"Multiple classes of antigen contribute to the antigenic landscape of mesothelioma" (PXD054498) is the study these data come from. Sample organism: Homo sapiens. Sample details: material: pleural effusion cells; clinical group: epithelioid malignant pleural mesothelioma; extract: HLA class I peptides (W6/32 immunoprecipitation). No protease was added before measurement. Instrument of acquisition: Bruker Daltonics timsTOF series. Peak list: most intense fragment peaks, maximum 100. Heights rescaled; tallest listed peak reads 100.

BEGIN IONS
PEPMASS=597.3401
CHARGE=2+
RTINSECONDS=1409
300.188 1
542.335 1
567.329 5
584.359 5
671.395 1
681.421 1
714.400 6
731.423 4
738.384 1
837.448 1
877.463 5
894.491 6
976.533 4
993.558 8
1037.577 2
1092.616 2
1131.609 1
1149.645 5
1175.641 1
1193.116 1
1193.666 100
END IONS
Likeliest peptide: TVVYFPVRGR - very strong
PTMs: none | Share of listed intensity explained: 90% | Backbone bonds with an ion: 5 of 9 | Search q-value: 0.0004 | Neutral mass: 1192.666 Da | Stretches of unproven order: P6-R10
Interpreted peaks:
300.188  b3
567.329  y5-NH3
584.359  y5
714.400  y6-NH3
731.423  y6
877.463  y7-NH3
894.491  y7
976.533  y8-NH3
993.558  y8
1092.616  y9
1193.666  precursor